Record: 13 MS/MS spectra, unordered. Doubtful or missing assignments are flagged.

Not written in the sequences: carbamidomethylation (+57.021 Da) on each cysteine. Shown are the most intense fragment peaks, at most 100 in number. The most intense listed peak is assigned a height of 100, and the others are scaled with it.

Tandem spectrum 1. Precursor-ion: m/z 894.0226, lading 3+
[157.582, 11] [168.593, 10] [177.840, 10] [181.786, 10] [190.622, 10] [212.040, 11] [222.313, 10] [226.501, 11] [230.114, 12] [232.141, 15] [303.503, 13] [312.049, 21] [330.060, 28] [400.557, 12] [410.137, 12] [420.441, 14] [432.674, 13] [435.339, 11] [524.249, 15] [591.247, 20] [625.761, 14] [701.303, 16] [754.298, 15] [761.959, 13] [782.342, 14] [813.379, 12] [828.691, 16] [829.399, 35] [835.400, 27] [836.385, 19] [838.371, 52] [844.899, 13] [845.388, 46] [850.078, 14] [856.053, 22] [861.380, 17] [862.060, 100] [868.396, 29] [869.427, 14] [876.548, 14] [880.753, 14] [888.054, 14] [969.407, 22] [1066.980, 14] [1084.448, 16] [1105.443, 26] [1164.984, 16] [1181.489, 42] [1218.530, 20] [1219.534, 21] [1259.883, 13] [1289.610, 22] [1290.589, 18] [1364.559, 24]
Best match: unknown

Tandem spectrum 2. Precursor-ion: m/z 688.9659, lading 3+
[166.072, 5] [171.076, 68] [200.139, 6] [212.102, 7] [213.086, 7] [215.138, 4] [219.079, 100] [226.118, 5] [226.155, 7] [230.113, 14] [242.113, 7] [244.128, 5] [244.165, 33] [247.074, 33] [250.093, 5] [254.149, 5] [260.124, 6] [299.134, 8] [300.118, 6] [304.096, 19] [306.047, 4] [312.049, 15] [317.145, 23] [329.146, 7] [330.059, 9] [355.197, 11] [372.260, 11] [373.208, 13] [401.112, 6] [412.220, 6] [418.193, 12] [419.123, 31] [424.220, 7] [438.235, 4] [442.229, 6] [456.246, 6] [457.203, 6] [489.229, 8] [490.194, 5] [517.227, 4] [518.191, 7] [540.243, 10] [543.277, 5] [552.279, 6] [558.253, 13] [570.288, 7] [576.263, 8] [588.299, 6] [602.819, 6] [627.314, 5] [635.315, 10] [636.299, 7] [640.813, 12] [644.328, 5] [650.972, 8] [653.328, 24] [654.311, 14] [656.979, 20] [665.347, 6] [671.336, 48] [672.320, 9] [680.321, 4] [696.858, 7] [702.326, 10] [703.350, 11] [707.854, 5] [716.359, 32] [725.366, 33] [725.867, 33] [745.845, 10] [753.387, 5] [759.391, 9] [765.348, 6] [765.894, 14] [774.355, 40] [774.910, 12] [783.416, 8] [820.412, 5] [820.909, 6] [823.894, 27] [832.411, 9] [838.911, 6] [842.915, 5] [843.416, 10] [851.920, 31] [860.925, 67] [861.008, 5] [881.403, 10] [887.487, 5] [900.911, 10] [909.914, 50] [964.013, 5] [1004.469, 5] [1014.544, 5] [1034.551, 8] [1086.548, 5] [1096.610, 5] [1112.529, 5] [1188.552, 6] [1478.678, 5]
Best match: DMGDVGSTTS[+79.9663]FKEEEKPK (65%); else DMGDVGSTT[+79.9663]SFKEEEKPK (25%); else DMGDVGST[+79.9663]TSFKEEEKPK (10%)
Identified fragments for the leading candidate:
- a2, 219.079
- int VGS-H2O, 226.118
- y2-H2O, 226.155
- int VGS, 244.128
- y2, 244.165
- b2, 247.074
- b3, 304.096
- int GDVG, 329.146
- int EKP, 355.197
- y3, 372.260
- b4-H2O, 401.112
- b4, 419.123
- a5, 490.194
- b5, 518.191
- y10-H3PO4++, 602.819
- y11-H3PO4++, 653.328
- y12-H3PO4++, 696.858
- y11++, 702.326
- y13-H3PO4++, 725.366
- y13-H3PO4++ isotope, 725.867
- y12++, 745.845
- y6, 759.391
- y13-H2O++, 765.348
- y13++, 774.355
- y14-H3PO4++, 774.910
- y14++, 823.894
- y15-H3PO4++, 832.411
- y16-H3PO4++, 860.925
- y15++, 881.403
- y7, 887.487
- y16-H2O++, 900.911
- y16++, 909.914
- y8, 1034.551

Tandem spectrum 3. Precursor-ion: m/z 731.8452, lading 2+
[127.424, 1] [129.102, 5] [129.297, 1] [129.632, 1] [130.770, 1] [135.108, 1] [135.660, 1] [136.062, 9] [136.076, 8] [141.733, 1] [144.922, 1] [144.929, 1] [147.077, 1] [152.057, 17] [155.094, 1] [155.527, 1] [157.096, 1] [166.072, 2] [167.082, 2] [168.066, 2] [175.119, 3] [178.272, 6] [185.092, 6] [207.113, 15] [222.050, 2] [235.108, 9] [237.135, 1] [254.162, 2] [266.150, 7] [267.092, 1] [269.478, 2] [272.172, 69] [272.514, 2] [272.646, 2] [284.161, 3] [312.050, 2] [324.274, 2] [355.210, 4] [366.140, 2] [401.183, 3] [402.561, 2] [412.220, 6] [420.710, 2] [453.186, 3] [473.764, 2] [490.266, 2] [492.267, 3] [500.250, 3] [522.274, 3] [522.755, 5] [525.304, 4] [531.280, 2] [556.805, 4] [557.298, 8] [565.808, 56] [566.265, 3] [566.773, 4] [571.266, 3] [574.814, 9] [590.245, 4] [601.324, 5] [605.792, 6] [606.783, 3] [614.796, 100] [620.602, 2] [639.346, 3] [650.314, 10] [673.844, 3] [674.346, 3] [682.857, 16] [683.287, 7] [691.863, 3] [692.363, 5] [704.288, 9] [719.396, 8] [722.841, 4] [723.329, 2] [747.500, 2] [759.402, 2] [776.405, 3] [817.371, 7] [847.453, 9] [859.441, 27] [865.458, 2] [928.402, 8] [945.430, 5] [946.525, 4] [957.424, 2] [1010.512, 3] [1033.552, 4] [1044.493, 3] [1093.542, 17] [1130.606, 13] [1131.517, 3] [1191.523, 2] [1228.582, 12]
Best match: YAPSVQLNHT[+79.9663]PR (99%)
Identified fragments:
- imm(Y), 136.076
- int PS-CO, 157.096
- int PS-H2O, 167.082
- y1, 175.119
- int PS, 185.092
- a2, 207.113
- b2, 235.108
- y2-H2O, 254.162
- int PSV-H2O, 266.150
- y2, 272.172
- int PSV, 284.161
- y3-H3PO4, 355.210
- b4-H2O, 401.183
- int PSVQ, 412.220
- y3, 453.186
- y8-H3PO4++, 473.764
- y4-H3PO4, 492.267
- b5-H2O, 500.250
- y8++, 522.755
- int PSVQL, 525.304
- y10-H3PO4++, 565.808
- y9++, 566.265
- y4, 590.245
- y11-H3PO4++, 601.324
- y10-H2O++, 605.792
- y10++, 614.796
- int PSVQLN, 639.346
- y11++, 650.314
- parent-H3PO4++, 682.857
- y5, 704.288
- y6-H3PO4, 719.396
- parent-H2O++, 722.841
- parent-NH3++, 723.329
- b7, 759.402
- y6, 817.371
- y7-H3PO4, 847.453
- y7-NH3, 928.402
- y7, 945.430
- y8-H3PO4, 946.525
- b9, 1010.512
- y9-H3PO4, 1033.552
- y8, 1044.493
- b10-H3PO4, 1093.542
- y10-H3PO4, 1130.606
- b10, 1191.523
- y10, 1228.582

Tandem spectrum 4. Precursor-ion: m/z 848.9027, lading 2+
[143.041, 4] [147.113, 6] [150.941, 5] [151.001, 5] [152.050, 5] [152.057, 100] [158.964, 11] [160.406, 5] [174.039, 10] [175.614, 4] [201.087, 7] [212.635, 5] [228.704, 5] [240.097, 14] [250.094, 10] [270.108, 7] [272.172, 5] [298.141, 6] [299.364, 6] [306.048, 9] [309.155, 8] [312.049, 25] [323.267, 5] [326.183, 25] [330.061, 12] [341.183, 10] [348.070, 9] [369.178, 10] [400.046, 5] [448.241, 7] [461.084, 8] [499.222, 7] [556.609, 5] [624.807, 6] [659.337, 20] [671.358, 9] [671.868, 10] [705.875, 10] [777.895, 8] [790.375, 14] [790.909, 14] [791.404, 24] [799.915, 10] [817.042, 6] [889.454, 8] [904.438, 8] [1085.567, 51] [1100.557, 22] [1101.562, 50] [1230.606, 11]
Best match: unknown

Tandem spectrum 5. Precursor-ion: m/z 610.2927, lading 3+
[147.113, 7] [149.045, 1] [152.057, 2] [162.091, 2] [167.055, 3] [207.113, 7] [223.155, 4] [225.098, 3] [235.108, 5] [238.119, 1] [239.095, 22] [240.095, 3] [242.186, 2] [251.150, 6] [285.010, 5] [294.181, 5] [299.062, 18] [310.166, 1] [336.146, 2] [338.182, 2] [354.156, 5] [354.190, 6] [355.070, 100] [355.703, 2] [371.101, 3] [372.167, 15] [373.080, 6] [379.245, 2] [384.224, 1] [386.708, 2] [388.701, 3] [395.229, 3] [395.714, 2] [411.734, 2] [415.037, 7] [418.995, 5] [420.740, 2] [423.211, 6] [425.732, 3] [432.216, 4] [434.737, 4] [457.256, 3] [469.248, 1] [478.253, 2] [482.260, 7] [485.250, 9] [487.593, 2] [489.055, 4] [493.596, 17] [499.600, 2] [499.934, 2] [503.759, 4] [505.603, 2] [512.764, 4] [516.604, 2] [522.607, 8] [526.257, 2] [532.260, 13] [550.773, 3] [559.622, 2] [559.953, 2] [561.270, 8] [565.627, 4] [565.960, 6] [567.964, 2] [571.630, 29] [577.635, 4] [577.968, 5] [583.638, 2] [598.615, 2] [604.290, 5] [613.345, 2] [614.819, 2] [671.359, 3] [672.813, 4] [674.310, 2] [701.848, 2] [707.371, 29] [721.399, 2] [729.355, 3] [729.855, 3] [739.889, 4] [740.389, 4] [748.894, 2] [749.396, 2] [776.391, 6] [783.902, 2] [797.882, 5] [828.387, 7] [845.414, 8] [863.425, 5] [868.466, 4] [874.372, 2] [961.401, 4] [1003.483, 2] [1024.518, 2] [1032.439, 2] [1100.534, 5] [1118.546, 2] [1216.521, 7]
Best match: FSHIKPSASS[+79.9663]PQSTFK (98%)
Identified fragments:
- y1, 147.113
- a2, 207.113
- b2, 235.108
- y2, 294.181
- int SHI, 338.182
- b3-H2O, 354.156
- y6++, 354.190
- b6++, 355.703
- b3, 372.167
- int HIK, 379.245
- int KPSA, 384.224
- y7-H3PO4++, 388.701
- y3, 395.229
- b8-H2O++, 425.732
- y8-H3PO4++, 432.216
- b8++, 434.737
- a4, 457.256
- b9-H2O++, 469.248
- b9++, 478.253
- y4, 482.260
- b4, 485.250
- b10-H3PO4++, 512.764
- y14+++, 532.260
- y15+++, 561.270
- parent-H3PO4+++, 577.635
- parent-H3PO4+++ isotope, 577.968
- parent-H2O+++, 604.290
- b5, 613.345
- y12++, 672.813
- b12++, 674.310
- y6, 707.371
- y13++, 729.355
- y13++ isotope, 729.855
- y14-H3PO4++, 748.894
- y14-H3PO4++ isotope, 749.396
- y7-H3PO4, 776.391
- y14++, 797.882
- y8-H3PO4, 863.425
- b8, 868.466
- y7, 874.372
- y8, 961.401
- b10-H3PO4, 1024.518
- y9, 1032.439
- y11-H3PO4, 1118.546
- y11, 1216.521

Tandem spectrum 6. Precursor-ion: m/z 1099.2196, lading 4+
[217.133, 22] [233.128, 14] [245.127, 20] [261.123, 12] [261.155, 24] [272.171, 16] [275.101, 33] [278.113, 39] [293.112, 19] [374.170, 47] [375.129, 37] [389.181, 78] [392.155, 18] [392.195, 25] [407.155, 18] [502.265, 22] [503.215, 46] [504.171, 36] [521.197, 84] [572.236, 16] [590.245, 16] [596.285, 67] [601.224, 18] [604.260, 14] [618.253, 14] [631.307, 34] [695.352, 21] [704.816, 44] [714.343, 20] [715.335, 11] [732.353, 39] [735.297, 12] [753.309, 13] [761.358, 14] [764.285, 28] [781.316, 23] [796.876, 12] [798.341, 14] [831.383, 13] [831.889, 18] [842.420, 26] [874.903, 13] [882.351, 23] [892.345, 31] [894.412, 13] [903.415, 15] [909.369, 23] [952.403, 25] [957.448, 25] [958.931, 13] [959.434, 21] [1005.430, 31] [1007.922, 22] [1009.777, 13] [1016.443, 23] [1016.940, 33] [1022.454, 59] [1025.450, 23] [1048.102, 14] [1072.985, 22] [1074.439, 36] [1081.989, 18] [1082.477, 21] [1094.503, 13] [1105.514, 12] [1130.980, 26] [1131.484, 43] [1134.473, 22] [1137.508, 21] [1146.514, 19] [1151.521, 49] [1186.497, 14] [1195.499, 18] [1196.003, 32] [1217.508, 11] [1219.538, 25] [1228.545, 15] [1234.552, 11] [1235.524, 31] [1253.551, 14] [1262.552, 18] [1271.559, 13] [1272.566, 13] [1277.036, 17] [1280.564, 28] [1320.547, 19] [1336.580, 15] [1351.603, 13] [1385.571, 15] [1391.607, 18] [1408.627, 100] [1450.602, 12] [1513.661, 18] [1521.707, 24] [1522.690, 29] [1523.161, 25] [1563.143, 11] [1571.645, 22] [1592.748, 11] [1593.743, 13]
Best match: [+42.0106]-SYNNPYQLETPFEESYELDEGSS[+79.9663]AIGAEGHDFVGFMNK (80%); else [+42.0106]-SYNNPYQLETPFEESYELDEGS[+79.9663]SAIGAEGHDFVGFMNK (15%)
Identified fragments for the leading candidate:
- int PF-CO, 217.133
- int PY-CO, 233.128
- int PF, 245.127
- int PY, 261.123
- y2, 261.155
- b2-H2O, 275.101
- int YN, 278.113
- b2, 293.112
- int PFE, 374.170
- int PYQ, 389.181
- int YNN, 392.155
- y3, 392.195
- b3, 407.155
- int PYQL, 502.265
- int PFEE, 503.215
- b4-NH3, 504.171
- b4, 521.197
- int PFEES, 590.245
- y5, 596.285
- b5-NH3, 601.224
- b5, 618.253
- int PYQLE, 631.307
- y6, 695.352
- y13++, 704.816
- int PYQLET, 732.353
- a6, 753.309
- y14++, 761.358
- b6-NH3, 764.285
- b6, 781.316
- y15++, 796.876
- y16-H3PO4++, 831.383
- y16-H3PO4++ isotope, 831.889
- y7, 842.420
- y17-H3PO4++, 874.903
- b7-NH3, 892.345
- y18-H3PO4++, 903.415
- b7, 909.369
- y18++, 952.403
- y8, 957.448
- b8-NH3, 1005.430
- y19-H2O++, 1007.922
- b8, 1022.454
- y20-H3PO4++, 1025.450
- y28+++, 1048.102
- y20++, 1074.439
- y21-H3PO4++, 1081.989
- y21-H3PO4++ isotope, 1082.477
- y9, 1094.503
- y21++, 1130.980
- y21++ isotope, 1131.484
- b9-NH3, 1134.473
- y22-H3PO4++, 1146.514
- y22-H2O++, 1186.497
- y22++, 1195.499
- y22++ isotope, 1196.003
- b10-NH3, 1235.524
- y11-H2O, 1262.552
- y24-H3PO4++, 1271.559
- y23++, 1277.036
- y11, 1280.564
- y24++, 1320.547
- y12, 1351.603
- y13-NH3, 1391.607
- y13, 1408.627
- y14, 1521.707
- y14 isotope, 1522.690
- y28-NH3++, 1563.143
- y28++, 1571.645
- y15, 1592.748
- y15 isotope, 1593.743

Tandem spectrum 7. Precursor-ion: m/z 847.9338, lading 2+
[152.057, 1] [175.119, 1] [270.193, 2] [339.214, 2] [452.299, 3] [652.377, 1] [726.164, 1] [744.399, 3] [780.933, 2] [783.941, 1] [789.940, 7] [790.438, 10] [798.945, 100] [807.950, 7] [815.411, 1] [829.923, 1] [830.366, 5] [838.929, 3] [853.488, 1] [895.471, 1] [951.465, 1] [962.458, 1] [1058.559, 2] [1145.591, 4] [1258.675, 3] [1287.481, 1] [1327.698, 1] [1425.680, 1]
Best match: none found

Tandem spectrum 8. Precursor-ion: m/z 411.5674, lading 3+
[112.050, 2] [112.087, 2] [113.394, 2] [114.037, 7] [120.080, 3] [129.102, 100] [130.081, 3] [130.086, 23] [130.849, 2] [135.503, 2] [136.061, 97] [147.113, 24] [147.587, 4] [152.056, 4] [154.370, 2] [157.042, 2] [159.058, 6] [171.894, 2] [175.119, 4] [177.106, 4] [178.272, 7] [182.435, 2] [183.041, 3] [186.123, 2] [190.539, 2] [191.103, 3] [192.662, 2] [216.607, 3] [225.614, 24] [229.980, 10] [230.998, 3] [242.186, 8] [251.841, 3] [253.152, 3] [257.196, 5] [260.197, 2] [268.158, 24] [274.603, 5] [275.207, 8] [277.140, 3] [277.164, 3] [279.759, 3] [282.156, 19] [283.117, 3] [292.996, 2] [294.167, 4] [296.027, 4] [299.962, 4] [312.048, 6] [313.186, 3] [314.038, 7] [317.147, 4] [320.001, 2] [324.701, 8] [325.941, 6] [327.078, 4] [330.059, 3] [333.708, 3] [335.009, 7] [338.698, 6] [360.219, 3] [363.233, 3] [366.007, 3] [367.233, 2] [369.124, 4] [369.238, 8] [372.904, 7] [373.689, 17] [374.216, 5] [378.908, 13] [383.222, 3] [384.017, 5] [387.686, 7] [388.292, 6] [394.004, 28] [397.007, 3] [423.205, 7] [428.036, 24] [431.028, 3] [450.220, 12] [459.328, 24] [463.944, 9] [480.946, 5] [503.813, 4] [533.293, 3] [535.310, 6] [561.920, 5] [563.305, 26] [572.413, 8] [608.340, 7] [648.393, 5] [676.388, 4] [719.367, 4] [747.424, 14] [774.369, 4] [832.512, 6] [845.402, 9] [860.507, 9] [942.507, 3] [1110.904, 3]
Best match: HRSS[+79.9663]IIALKK (85%); else HRS[+79.9663]SIIALKK (15%)
Identified fragments for the leading candidate:
- imm(R-NH3), 112.087
- y1-H2O, 129.102
- y1-NH3, 130.086
- y1, 147.113
- b2++, 147.587
- b3++, 191.103
- b4-H3PO4++, 225.614
- y2-H2O, 257.196
- b4++, 274.603
- y2, 275.207
- b2-NH3, 277.140
- b5-H3PO4++, 282.156
- b2, 294.167
- b6-H3PO4++, 338.698
- b7-H3PO4++, 374.216
- parent-H3PO4+++, 378.908
- b6++, 387.686
- y3, 388.292
- b7++, 423.205
- b4-H3PO4, 450.220
- y4, 459.328
- b5-H3PO4, 563.305
- y5, 572.413
- b6-H3PO4, 676.388
- b7-H3PO4, 747.424
- b6, 774.369
- b7, 845.402
- b8-H3PO4, 860.507

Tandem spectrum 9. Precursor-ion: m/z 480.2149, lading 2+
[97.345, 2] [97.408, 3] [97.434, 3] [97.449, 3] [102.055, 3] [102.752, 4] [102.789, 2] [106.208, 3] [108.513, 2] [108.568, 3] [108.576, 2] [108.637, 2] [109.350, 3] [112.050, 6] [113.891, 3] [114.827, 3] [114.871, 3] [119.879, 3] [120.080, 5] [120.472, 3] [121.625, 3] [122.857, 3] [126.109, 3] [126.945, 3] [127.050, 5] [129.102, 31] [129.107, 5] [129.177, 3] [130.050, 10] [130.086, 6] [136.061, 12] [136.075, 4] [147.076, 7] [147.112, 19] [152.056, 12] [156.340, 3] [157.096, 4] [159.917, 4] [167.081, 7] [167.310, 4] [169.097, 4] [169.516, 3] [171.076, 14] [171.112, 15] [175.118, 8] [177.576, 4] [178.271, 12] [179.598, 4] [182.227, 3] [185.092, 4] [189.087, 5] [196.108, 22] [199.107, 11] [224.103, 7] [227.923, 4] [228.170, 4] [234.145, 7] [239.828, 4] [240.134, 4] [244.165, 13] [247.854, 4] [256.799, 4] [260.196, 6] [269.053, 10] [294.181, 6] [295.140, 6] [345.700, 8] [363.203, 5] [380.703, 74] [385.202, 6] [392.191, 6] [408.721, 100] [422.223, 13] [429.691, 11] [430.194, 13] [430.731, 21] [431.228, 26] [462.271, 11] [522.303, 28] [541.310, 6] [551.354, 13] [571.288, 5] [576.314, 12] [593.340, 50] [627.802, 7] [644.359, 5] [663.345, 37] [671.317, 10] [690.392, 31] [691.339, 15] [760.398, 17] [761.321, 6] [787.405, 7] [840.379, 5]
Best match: TPSNVS[+79.9663]FK (98%)
Identified fragments:
- imm(F), 120.080
- y1-H2O, 129.102
- y1-NH3, 130.086
- y1, 147.112
- a2, 171.112
- b2, 199.107
- y2, 294.181
- y3-H3PO4, 363.203
- y7-H3PO4++, 380.703
- y7++, 429.691
- parent-H3PO4++, 431.228
- y4-H3PO4, 462.271
- y5-H3PO4, 576.314
- y6-H3PO4, 663.345
- y7-H3PO4, 760.398
- y6, 761.321

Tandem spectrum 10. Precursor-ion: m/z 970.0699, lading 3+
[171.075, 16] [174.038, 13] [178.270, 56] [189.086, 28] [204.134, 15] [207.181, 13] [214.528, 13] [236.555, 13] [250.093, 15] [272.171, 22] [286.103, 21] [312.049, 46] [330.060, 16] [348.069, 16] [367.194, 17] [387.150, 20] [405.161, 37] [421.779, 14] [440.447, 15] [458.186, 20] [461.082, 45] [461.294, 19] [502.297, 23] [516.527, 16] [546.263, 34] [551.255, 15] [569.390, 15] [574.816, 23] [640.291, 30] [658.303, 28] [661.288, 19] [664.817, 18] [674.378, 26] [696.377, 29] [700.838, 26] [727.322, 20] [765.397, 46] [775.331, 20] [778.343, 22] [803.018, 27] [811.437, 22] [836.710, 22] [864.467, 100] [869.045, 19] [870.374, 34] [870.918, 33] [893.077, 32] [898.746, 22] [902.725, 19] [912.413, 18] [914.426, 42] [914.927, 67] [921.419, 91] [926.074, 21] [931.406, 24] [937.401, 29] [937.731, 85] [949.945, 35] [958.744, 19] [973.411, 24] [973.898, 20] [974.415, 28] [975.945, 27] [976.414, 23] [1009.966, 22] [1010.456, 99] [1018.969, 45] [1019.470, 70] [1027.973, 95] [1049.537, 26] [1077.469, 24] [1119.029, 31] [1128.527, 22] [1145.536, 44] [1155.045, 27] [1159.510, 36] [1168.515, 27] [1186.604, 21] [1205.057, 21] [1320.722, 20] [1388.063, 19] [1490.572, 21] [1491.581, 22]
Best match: STDTAS[+79.9663]LS[+79.9663]SASYNNYHTHHTAANLGK (45%); else STDTAS[+79.9663]LSS[+79.9663]ASYNNYHTHHTAANLGK (25%); else S[+79.9663]TDTASLS[+79.9663]SASYNNYHTHHTAANLGK (5%); else anything else (25%)
Identified fragments for the leading candidate:
- b2-H2O, 171.075
- b2, 189.086
- y2, 204.134
- b3-H2O, 286.103
- b4-H2O, 387.150
- b4, 405.161
- b5-H2O, 458.186
- y5, 502.297
- b7-H3PO4, 658.303
- y7, 674.378
- y8, 811.437
- y15++, 870.918
- y16++, 914.426
- y16++ isotope, 914.927
- parent-H3PO4+++, 937.401
- parent-H3PO4+++ isotope, 937.731
- y17++, 949.945
- y19-H3PO4++, 1027.973
- y10, 1049.537
- y11, 1186.604

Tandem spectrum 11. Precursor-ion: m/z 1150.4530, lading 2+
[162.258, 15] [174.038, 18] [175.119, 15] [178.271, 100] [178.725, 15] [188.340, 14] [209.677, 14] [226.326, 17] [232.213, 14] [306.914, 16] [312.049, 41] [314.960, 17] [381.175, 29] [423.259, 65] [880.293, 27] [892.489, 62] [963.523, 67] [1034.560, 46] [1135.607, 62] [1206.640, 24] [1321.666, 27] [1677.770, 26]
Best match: no reliable match

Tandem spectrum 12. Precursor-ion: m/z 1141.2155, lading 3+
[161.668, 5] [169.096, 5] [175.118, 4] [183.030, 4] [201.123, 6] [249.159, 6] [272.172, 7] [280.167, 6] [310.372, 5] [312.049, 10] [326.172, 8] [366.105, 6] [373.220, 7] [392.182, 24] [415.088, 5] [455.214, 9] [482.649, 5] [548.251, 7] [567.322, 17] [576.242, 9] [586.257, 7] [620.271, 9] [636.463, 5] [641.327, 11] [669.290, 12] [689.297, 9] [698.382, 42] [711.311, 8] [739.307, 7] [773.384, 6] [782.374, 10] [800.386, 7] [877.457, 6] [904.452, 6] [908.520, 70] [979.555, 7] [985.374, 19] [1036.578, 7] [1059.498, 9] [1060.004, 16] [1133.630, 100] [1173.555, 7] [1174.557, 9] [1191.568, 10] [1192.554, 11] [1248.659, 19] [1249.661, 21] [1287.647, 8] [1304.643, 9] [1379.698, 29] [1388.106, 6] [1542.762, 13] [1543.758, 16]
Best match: unknown

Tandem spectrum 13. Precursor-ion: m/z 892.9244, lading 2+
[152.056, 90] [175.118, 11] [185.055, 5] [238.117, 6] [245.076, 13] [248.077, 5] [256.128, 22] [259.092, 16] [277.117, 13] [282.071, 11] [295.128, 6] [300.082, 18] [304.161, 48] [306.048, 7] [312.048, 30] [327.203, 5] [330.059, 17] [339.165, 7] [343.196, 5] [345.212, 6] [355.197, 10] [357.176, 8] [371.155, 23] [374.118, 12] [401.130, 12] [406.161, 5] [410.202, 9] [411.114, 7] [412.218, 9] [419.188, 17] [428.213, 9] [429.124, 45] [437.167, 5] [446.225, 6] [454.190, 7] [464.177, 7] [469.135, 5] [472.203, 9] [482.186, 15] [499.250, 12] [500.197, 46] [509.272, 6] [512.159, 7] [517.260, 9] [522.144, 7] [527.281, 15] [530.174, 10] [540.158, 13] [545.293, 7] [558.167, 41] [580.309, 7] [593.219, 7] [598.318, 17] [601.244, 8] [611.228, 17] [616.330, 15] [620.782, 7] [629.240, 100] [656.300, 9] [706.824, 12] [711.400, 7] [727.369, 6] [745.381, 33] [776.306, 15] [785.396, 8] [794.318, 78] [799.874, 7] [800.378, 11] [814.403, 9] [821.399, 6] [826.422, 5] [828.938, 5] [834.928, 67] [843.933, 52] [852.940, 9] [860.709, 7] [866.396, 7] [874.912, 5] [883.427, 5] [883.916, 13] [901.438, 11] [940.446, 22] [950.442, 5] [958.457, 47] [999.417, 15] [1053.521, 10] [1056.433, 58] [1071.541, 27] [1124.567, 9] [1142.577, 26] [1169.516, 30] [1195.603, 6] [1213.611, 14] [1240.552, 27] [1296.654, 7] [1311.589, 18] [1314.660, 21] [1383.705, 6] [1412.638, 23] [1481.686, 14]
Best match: VSSVTAAIGSS[+79.9663]PTKDER (95%)
Identified fragments:
- y1, 175.118
- int DE, 245.076
- b3-H2O, 256.128
- y2, 304.161
- int PTK, 327.203
- int VTAA, 343.196
- b4-H2O, 355.197
- y3, 419.188
- b6-H2O, 527.281
- b6, 545.293
- b7-H2O, 598.318
- b7, 616.330
- y11++, 620.782
- y12++, 656.300
- y13++, 706.824
- b8-H2O, 711.400
- y6-H2O, 727.369
- y6, 745.381
- y15++, 799.874
- y15++ isotope, 800.378
- y7-H3PO4, 814.403
- parent-H3PO4++, 843.933
- parent-H2O++, 883.916
- y8-H3PO4, 901.438
- y9-H3PO4, 958.457
- y8, 999.417
- y9, 1056.433
- y10-H3PO4, 1071.541
- y11-H3PO4, 1142.577
- y10, 1169.516
- y12-H3PO4, 1213.611
- y11, 1240.552
- y12, 1311.589
- y13-H3PO4, 1314.660
- b15-H3PO4, 1383.705
- y13, 1412.638
- b15, 1481.686

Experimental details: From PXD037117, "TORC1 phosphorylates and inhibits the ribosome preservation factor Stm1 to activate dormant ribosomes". Species listed for the study: Saccharomyces cerevisiae and Homo sapiens. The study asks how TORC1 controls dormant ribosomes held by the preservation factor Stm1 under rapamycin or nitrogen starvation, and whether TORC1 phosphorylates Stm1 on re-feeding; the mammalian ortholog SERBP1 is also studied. Note that the instrument was Orbitrap Fusion Lumos.